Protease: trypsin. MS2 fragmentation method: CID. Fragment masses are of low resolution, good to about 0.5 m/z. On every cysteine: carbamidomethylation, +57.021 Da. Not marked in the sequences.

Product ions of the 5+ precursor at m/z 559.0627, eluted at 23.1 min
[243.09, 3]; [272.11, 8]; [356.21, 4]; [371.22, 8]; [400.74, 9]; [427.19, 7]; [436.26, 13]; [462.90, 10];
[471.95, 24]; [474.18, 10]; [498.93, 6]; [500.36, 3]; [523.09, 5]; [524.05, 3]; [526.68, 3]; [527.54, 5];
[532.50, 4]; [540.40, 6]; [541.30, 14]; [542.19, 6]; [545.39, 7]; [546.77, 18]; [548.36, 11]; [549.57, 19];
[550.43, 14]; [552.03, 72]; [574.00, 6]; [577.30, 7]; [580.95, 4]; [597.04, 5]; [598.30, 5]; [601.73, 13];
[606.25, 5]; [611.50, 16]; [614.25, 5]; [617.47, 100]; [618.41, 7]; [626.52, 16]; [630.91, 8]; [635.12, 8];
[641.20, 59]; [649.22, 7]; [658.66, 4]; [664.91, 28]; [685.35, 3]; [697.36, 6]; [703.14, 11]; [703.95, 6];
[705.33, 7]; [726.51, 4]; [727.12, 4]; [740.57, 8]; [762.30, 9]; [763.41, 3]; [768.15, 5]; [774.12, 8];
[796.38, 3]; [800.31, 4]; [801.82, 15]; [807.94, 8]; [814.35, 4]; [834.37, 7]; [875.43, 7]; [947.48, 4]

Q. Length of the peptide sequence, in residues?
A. Residue count: 27.

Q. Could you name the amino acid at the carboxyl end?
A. The residue is arginine (R).

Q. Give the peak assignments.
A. y2 +PR 272.11 | y3 +V 371.22 | y17 3+ 617.47 | y18 3+ +A 641.20 | y20 3+ +DA 703.14 | b6 614.25 | b7 +A 685.35 | b8 +D 800.31 | b8 2+ 400.74 | b9 2+ +A 436.26 | b10 2+ +A 471.95 | b17 2+ 801.82 | b22 3+ 740.57 | b23 3+ +T 774.12

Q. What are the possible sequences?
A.
1. KPSATEADAAGSSGDKEEKEDDTTVPR, 0.99

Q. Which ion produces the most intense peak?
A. The identity of the m/z 617.47 peak is y17 3+: the last 17 residues (GSSGDKEEKEDDTTVPR), charge 3+.